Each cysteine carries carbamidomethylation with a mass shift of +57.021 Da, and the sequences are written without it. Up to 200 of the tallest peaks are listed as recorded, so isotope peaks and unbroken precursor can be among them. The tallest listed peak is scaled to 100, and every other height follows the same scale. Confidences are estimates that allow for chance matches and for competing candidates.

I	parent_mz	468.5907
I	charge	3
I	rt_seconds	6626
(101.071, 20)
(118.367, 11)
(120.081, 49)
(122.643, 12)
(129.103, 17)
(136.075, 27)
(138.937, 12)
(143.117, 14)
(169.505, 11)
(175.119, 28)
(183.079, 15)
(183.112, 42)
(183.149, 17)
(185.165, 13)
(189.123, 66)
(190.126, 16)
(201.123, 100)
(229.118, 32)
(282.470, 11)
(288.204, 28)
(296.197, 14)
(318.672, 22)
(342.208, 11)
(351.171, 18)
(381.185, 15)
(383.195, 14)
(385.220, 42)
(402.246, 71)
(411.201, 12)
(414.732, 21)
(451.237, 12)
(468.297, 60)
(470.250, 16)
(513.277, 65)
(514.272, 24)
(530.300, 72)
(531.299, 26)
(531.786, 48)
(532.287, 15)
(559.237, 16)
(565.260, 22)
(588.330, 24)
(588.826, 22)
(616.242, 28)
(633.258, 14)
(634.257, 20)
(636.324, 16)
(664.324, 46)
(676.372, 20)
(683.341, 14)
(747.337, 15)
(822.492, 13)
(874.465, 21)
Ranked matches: no reliable match

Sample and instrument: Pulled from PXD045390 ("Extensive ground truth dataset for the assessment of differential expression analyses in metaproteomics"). The digesting enzyme was trypsin. Instrument and fragmentation method: Orbitrap Exploris 480, HCD.